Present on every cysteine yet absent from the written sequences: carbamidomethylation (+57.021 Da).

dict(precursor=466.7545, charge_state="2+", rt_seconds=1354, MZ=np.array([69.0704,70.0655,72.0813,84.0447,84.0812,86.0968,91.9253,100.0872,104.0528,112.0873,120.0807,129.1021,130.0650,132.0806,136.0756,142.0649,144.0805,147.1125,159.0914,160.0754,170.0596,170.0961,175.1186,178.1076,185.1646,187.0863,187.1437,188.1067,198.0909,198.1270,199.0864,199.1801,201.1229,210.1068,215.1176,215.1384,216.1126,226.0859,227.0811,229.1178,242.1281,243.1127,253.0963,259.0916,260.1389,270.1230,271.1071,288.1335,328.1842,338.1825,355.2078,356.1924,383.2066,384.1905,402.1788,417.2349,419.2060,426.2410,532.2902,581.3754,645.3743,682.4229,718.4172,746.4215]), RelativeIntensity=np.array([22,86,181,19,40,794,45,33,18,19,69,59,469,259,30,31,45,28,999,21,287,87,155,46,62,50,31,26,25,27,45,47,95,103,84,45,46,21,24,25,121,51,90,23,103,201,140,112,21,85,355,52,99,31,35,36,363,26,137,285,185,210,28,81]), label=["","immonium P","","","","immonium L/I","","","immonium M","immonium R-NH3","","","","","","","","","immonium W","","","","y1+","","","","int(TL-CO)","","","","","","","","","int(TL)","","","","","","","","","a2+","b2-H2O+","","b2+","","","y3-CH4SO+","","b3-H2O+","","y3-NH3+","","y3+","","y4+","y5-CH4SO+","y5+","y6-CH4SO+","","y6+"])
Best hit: WTLIPM(ox)R
ID confidence: 0.99
PTMs: oxidation on M6
Molecular formula: C43H69N11O10S
Calculated monoisotopic mass: 931.4950 Da
Error: -0.5 ppm
Cleavages seen: 5 of 6
Precursor neutral mass: 931.494 Da

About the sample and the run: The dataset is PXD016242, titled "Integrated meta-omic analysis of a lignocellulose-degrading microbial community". Recorded for this sample: organism: SEM1b microbial consortium (Ruminiclostridium thermocellum, Coprothermobacter proteolyticus, Methanothermobacter thermautotrophicus and others); material: cells from culture; medium: spruce cellulose medium; time: 18 h. Enzyme used for proteolysis: trypsin. Setup: Q Exactive, HCD.